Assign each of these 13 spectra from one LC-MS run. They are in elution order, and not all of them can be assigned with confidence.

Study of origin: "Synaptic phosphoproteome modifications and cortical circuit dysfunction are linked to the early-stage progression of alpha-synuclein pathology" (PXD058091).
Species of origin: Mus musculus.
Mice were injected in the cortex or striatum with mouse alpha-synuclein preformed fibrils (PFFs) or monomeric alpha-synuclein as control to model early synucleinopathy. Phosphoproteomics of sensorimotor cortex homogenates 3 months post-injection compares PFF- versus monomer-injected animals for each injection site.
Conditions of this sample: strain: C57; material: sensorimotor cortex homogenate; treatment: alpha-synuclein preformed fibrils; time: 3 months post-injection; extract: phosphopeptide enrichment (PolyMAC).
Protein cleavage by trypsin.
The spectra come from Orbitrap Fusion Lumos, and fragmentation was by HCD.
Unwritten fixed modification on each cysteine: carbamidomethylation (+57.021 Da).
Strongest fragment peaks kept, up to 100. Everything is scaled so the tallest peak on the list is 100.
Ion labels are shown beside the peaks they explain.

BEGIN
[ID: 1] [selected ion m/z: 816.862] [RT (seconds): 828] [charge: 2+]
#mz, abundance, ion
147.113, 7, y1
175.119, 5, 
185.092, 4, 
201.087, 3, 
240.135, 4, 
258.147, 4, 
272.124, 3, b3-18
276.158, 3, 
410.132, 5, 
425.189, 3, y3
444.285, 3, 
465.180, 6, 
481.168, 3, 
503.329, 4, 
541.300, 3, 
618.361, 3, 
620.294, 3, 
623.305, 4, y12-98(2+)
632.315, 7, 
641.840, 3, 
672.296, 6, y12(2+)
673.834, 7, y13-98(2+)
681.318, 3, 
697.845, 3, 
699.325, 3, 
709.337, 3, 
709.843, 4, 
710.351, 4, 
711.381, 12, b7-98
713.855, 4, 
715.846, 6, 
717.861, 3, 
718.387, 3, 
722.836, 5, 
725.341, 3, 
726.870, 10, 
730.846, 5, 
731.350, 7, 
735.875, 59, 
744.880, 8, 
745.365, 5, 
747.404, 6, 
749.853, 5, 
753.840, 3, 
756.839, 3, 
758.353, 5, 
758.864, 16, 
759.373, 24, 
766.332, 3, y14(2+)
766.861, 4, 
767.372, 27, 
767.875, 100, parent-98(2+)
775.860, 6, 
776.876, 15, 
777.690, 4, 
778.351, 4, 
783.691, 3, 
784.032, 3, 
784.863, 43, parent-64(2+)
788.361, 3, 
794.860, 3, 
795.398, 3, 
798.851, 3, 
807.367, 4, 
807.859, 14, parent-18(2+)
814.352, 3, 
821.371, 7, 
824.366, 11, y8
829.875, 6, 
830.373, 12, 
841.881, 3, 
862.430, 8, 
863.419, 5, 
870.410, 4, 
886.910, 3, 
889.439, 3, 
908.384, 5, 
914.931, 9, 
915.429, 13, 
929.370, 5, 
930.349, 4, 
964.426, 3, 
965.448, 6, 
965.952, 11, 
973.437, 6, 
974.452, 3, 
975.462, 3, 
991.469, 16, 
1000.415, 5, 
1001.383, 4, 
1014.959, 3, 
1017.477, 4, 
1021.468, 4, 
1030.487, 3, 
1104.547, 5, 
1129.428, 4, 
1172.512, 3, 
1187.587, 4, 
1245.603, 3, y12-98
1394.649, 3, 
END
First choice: TSTPVRS[Phospho]PGGSTM[Oxidation]MK
Conf.: 50%
Alternatives: TSTPVRS[Phospho]PGGSTMM[Oxidation]K - 40%

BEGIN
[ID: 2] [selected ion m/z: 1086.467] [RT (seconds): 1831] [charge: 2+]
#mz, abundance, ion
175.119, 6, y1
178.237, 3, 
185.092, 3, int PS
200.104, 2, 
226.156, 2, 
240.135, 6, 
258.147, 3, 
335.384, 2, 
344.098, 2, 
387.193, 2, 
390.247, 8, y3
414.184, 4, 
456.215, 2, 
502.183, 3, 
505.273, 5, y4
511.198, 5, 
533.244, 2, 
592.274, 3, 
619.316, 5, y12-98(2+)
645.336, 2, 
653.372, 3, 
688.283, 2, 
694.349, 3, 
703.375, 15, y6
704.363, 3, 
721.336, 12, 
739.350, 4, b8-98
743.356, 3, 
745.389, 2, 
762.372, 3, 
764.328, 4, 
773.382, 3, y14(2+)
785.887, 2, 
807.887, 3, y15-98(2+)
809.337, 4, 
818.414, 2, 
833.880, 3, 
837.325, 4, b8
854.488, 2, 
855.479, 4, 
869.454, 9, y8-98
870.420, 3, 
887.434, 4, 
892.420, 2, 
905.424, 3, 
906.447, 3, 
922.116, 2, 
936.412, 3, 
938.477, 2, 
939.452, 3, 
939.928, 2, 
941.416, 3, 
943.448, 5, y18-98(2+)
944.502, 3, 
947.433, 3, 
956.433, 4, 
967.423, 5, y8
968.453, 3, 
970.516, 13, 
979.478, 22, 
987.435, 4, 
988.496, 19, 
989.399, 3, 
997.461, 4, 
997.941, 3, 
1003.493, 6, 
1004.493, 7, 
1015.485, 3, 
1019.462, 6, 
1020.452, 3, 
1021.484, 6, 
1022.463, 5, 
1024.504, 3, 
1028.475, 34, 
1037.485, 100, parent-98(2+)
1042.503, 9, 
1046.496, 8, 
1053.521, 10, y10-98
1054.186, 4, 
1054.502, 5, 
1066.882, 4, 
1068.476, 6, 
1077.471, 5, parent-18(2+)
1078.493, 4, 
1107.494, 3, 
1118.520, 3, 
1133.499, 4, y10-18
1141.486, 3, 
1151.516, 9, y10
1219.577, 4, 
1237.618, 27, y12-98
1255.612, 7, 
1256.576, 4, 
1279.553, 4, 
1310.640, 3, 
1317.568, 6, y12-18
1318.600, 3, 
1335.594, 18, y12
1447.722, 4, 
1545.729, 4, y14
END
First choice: MGPSSS[Phospho]PIPSPSPS[Phospho]PTDSKR
Conf.: 80%
Alternatives: MGPS[Phospho]SSPIPSPSPS[Phospho]PTDSKR - 10%

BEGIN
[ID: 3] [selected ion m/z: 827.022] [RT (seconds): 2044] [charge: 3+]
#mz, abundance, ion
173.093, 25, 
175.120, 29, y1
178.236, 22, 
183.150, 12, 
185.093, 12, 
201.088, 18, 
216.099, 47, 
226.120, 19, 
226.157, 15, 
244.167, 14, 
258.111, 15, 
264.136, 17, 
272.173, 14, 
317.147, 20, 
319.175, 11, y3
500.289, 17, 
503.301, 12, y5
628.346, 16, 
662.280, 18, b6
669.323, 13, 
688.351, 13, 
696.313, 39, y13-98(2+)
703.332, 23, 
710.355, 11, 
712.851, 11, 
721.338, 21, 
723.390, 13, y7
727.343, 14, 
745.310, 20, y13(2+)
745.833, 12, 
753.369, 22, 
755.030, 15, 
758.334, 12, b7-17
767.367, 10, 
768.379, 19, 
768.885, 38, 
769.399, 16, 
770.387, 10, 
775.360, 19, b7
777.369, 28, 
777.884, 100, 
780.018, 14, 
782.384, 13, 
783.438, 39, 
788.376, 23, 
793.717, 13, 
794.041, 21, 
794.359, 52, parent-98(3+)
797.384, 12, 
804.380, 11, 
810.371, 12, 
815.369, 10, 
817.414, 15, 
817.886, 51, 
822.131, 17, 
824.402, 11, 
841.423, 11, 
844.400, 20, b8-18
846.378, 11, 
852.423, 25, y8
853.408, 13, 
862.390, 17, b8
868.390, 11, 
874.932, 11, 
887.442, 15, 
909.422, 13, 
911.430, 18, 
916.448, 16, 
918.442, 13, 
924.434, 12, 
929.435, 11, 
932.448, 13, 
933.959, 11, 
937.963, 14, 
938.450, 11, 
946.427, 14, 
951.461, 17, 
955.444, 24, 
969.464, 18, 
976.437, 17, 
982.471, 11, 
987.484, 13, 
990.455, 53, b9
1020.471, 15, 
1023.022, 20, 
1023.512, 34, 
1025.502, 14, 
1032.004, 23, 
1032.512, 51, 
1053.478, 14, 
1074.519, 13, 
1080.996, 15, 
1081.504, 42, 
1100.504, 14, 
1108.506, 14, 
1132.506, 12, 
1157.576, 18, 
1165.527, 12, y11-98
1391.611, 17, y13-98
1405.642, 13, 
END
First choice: SRSESDLSQPES[Phospho]DEEGYALSGR
Conf.: 90%
Alternatives: none
Bonds covered: 9 of 21

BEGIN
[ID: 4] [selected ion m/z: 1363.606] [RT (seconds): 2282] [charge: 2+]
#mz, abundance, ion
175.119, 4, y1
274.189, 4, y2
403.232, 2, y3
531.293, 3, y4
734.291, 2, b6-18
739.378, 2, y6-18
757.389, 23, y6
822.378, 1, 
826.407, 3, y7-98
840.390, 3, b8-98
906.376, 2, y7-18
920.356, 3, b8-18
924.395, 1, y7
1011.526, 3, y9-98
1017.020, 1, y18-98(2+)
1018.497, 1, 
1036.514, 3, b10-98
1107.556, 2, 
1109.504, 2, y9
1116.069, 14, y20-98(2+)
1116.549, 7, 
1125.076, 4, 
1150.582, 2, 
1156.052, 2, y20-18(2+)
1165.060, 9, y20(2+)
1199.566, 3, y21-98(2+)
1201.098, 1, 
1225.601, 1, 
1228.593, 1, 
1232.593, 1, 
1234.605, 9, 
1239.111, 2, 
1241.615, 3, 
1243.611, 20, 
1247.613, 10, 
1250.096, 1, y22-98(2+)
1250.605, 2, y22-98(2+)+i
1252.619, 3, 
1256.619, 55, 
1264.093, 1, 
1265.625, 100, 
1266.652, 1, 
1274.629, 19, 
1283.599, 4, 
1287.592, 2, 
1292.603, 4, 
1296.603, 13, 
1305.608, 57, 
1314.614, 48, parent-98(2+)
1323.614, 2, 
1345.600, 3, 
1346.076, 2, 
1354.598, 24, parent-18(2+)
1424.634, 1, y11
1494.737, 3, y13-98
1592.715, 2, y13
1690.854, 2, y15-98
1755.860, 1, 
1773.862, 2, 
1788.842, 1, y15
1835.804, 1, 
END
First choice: ETS[Phospho]PTRGEPVPAWEGKS[Phospho]PEQEVR
Conf.: 98%
Alternatives: none
Bonds covered: 11 of 22

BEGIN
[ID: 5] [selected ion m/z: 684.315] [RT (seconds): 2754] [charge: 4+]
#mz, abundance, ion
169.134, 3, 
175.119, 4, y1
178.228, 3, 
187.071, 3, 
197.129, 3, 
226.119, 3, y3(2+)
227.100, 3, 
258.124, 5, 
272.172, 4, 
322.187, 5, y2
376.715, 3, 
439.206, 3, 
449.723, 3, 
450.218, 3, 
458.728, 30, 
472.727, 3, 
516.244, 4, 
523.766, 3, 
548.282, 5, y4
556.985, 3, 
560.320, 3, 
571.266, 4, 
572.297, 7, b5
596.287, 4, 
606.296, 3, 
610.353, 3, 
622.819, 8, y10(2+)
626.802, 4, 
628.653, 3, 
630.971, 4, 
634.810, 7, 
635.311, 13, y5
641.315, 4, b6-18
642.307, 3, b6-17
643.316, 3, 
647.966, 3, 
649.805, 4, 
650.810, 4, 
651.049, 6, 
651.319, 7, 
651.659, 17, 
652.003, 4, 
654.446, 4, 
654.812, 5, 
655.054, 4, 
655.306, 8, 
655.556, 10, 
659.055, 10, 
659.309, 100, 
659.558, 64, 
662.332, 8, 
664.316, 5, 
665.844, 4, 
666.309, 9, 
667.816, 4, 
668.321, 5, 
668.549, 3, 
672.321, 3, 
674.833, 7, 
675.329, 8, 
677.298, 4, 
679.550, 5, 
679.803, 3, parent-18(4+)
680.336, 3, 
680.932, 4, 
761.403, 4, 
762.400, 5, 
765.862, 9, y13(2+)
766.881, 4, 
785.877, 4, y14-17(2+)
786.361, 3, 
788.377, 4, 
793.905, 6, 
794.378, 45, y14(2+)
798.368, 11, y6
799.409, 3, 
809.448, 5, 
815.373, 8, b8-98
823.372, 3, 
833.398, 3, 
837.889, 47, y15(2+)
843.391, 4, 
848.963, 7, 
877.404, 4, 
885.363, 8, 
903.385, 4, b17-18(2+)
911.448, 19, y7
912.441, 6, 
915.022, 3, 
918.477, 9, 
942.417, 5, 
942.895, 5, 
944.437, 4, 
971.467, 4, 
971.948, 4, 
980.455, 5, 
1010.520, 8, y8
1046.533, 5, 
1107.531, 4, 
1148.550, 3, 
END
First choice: KNVTESS[Phospho]SFSGGDNPHVLYSPEFR
Conf.: 40%
Alternatives: KNVTESSS[Phospho]FSGGDNPHVLYSPEFR - 25%; KNVTES[Phospho]SSFSGGDNPHVLYSPEFR - 25%; KNVTESSSFS[Phospho]GGDNPHVLYSPEFR - 5%

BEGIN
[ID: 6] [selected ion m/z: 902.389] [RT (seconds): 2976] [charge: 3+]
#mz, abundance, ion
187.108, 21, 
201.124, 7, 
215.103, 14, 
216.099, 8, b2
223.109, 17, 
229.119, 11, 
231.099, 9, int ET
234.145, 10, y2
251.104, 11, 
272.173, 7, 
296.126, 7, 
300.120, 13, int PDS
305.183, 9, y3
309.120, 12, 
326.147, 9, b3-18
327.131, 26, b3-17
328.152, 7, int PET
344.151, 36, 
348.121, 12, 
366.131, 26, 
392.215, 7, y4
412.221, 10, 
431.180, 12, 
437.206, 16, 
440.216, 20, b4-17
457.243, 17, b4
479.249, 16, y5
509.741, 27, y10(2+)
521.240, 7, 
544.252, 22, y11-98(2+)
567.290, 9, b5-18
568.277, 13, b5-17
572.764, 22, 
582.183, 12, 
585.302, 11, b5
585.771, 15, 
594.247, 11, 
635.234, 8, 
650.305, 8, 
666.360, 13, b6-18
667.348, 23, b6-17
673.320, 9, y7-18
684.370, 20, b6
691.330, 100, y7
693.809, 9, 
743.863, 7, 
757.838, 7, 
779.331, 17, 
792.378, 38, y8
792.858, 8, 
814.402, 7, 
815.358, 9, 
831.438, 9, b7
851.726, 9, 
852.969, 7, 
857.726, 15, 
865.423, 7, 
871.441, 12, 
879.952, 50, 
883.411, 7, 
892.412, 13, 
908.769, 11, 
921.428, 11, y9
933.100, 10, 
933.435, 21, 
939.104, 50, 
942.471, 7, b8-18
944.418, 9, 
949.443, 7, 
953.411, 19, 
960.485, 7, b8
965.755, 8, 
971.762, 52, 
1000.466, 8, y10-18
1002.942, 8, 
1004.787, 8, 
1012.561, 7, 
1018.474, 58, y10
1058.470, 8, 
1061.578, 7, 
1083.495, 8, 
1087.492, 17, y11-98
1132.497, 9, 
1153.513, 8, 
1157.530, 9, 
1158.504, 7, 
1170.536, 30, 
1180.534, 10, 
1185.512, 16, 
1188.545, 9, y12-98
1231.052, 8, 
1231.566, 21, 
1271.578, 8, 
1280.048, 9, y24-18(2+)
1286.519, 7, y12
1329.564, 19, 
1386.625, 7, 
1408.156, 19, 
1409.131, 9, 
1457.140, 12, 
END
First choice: QSQIQVFEDGADTTS[Phospho]PETPDSSASK
Conf.: 98%
Alternatives: none
Bonds covered: 15 of 24

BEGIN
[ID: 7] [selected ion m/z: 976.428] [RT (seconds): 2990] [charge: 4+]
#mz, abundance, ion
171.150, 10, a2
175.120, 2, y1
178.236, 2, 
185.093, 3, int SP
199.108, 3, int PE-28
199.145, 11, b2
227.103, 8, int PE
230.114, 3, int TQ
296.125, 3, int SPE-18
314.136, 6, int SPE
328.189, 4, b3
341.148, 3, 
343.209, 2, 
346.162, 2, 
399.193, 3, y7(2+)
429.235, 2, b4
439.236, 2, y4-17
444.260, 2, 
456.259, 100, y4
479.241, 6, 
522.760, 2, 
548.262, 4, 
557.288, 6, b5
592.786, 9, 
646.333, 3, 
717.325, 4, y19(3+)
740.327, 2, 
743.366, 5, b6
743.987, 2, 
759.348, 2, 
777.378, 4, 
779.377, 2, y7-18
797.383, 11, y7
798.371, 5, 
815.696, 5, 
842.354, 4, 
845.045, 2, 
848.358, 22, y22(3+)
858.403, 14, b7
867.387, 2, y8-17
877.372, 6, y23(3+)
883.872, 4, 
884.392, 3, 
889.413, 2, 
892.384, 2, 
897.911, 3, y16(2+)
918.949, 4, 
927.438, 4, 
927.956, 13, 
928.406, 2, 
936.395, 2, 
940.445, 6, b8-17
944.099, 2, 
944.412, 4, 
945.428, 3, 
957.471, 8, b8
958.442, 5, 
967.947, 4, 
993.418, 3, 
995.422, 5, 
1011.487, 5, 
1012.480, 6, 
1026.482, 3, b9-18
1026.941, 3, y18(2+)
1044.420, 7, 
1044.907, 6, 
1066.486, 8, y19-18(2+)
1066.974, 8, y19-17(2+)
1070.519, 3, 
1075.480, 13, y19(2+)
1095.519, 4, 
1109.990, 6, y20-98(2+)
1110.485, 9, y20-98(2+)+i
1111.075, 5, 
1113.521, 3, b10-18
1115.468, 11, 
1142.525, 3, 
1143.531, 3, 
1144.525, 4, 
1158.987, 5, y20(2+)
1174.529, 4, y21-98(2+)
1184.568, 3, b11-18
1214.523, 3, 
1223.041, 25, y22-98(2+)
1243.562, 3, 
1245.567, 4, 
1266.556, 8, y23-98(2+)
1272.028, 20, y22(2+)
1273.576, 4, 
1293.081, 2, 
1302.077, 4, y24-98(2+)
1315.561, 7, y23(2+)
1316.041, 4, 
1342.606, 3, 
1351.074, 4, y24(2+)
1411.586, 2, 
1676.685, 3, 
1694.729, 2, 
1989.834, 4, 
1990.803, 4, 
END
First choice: VVETQWDVSSAASPES[Phospho]PEECARPEEPASPEDPPSR
Conf.: 98%
Alternatives: none
Bonds covered: 17 of 34

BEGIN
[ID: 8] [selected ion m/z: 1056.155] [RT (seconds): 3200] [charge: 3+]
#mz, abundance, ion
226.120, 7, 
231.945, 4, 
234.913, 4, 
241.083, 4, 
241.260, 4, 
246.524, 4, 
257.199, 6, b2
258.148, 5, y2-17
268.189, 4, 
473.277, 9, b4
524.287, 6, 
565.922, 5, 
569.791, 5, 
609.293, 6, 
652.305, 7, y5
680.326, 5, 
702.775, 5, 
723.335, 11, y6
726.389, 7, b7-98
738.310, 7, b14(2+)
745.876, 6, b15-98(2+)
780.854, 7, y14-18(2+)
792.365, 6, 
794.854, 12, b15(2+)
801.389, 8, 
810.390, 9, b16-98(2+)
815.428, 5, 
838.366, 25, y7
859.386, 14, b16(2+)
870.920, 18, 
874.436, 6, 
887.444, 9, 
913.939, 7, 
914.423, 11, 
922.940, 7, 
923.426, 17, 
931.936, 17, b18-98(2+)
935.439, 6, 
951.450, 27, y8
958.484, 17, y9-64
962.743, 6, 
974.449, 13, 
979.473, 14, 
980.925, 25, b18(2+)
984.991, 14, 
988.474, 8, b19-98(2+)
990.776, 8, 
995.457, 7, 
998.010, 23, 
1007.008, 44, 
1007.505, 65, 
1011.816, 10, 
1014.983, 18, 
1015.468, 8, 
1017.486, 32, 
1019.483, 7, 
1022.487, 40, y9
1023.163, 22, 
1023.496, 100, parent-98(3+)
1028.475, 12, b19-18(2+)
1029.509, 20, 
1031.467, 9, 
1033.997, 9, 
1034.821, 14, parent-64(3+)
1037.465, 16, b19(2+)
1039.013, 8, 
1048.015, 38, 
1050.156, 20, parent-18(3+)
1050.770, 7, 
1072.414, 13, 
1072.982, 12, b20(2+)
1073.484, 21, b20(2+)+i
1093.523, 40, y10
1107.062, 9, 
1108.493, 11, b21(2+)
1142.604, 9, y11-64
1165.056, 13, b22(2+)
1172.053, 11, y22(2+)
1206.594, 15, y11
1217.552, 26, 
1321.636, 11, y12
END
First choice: KKSEPSS[Phospho]PDHGSSAIEQDLAALDAEM[Oxidation]TQK
Conf.: 70%
Alternatives: KKSEPS[Phospho]SPDHGSSAIEQDLAALDAEM[Oxidation]TQK - 20%; KKS[Phospho]EPSSPDHGSSAIEQDLAALDAEM[Oxidation]TQK - 5%

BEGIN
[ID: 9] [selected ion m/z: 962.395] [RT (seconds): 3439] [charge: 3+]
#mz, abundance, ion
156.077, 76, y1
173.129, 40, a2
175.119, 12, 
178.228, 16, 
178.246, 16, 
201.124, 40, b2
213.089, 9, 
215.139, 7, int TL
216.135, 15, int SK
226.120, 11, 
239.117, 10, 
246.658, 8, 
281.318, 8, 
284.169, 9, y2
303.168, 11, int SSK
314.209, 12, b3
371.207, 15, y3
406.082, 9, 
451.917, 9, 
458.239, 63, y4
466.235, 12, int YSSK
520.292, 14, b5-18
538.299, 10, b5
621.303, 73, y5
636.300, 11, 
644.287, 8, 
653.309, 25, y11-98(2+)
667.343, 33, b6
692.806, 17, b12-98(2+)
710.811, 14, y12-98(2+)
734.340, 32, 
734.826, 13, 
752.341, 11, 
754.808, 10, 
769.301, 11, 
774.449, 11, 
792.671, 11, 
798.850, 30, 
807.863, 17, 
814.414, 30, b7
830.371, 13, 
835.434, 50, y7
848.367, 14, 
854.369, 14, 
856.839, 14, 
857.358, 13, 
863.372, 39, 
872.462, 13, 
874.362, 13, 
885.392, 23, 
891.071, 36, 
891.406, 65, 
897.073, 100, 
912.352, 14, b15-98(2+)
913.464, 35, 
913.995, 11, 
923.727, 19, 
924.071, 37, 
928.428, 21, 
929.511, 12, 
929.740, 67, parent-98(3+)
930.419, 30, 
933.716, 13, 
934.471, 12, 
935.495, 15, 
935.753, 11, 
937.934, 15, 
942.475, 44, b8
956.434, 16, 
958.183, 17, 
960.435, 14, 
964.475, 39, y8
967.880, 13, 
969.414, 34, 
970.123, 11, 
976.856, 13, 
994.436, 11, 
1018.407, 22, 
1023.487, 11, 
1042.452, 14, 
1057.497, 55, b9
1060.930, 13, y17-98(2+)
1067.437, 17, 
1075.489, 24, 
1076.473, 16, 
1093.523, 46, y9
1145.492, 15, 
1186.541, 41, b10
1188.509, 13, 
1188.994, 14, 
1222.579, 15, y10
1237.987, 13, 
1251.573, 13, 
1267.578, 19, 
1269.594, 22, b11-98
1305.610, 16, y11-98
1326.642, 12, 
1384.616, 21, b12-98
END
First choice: SLLSHEFQDET[Phospho]DT[Phospho]EEETLYSSKH
Conf.: 99%
Alternatives: none
Bonds covered: 17 of 22

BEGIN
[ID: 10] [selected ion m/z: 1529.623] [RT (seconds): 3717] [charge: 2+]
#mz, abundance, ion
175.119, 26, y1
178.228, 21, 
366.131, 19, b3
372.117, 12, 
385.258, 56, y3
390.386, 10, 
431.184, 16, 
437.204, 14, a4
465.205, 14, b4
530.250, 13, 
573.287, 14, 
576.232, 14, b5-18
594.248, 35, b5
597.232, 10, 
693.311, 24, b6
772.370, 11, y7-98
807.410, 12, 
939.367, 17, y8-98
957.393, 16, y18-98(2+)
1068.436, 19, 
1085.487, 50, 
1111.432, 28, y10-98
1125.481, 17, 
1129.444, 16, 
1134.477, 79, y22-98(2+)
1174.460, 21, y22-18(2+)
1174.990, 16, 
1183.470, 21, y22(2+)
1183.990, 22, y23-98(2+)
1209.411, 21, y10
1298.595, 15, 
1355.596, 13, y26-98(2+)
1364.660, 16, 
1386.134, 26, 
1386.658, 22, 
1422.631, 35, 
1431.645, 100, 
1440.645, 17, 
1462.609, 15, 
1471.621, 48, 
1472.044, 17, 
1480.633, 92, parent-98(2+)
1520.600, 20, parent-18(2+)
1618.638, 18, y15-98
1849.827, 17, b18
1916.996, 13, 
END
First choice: YSDVEVPASVTGHSFASDGDS[Phospho]GTCS[Phospho]PLR
Conf.: 80%
Alternatives: none

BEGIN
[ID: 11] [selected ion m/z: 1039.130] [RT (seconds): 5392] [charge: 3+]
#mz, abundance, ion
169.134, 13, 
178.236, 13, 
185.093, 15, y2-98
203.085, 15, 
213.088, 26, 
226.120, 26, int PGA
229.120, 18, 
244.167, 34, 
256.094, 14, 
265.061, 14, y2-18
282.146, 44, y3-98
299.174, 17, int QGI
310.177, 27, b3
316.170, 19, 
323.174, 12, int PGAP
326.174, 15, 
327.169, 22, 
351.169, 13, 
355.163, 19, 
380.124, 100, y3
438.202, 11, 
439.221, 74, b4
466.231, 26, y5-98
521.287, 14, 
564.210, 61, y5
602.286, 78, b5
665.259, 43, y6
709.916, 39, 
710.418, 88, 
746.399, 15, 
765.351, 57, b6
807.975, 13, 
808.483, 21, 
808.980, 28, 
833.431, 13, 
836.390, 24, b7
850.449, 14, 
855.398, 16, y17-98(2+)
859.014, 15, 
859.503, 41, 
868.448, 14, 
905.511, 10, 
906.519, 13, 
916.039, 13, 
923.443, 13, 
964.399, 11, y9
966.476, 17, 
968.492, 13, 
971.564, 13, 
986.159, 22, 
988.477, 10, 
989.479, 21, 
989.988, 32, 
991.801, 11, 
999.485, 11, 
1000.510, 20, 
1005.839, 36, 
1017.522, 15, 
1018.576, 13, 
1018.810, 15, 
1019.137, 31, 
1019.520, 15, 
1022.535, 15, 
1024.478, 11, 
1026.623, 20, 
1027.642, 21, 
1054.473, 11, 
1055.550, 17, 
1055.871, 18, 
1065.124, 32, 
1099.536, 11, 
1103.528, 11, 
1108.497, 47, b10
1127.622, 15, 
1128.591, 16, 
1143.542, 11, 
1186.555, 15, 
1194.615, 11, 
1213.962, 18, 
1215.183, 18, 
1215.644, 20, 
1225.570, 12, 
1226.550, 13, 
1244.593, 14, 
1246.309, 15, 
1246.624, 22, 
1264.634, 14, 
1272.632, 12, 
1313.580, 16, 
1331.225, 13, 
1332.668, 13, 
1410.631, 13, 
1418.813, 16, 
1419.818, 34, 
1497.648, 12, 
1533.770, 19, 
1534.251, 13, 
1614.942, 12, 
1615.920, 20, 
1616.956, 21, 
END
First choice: [Gln->pyro-Glu]-QVVEYYASQGISPGAPRPST[Phospho]PAMTPSPS[Phospho]P
Conf.: 40%
Alternatives: [Gln->pyro-Glu]-QVVEYYASQGIS[Phospho]PGAPRPSTPAMTPSPS[Phospho]P - 20%; [Gln->pyro-Glu]-QVVEYYASQGISPGAPRPS[Phospho]TPAMTPSPS[Phospho]P - 20%; [Gln->pyro-Glu]-QVVEYYASQGISPGAPRPSTPAMT[Phospho]PSPS[Phospho]P - 5%

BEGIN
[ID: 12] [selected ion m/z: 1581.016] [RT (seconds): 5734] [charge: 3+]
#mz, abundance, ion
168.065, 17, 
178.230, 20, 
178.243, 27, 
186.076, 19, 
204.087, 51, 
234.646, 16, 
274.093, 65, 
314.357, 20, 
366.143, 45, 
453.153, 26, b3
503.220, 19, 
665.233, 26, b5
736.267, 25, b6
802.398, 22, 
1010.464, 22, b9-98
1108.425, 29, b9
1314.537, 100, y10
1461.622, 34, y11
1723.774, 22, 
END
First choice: [Acetyl]-SRS[Phospho]PDAKEDPVECPLCMEPLEIDDINFFPCTCGYQICR
Conf.: 55%
Alternatives: [Acetyl]-S[Phospho]RSPDAKEDPVECPLCMEPLEIDDINFFPCTCGYQICR - 5%

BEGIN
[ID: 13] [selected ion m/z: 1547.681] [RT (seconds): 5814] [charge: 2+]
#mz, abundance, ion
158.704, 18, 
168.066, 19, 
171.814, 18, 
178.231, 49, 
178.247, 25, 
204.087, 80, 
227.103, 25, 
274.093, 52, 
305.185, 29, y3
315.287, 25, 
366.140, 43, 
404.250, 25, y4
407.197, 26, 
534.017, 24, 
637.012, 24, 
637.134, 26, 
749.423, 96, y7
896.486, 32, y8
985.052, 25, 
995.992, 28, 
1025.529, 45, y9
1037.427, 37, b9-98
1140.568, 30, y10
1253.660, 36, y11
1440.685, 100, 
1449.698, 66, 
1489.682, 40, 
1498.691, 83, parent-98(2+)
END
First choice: MKESETFS[Phospho]DSS[Phospho]PIEIIDEFPTFVSAK
Conf.: 20%
Alternatives: MKES[Phospho]ETFSDSS[Phospho]PIEIIDEFPTFVSAK - 20%; MKESETFSDS[Phospho]S[Phospho]PIEIIDEFPTFVSAK - 10%; MKES[Phospho]ETFSDS[Phospho]SPIEIIDEFPTFVSAK - 10%